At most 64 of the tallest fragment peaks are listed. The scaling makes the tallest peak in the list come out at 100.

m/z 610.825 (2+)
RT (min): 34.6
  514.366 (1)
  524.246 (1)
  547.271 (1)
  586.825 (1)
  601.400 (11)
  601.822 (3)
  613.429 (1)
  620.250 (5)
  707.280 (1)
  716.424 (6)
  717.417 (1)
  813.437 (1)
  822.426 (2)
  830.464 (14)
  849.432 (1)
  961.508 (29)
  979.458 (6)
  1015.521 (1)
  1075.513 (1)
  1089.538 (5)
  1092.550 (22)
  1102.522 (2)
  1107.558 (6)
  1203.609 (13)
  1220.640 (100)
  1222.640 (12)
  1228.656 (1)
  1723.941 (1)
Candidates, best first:
- KMMNDSILRL: 99%
Mods: none
Molecular formula: C51H93N15O15S2
Calculated monoisotopic mass: 1219.6417 Da
Explained intensity: 80%
Bonds covered: 7 of 9
Neutral mass: 1219.635 Da
Residues whose order the peaks leave open: I7-R9
Assignments:
514.366,y4
601.400,y5
601.822,parent-18^2
620.250,b5
707.280,b6
716.424,y6
717.417,y6 13C
813.437,y7-17
830.464,y7
961.508,y8
1075.513,y9-17
1089.538,b9
1092.550,y9
1220.640,parent

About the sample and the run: Organism(s): Homo sapiens. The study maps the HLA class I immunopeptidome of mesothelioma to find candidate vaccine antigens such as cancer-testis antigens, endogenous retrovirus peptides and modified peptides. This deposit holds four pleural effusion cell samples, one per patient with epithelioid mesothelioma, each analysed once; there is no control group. Enzyme field: none; sample not digested. MS/MS acquired on Bruker Daltonics timsTOF series.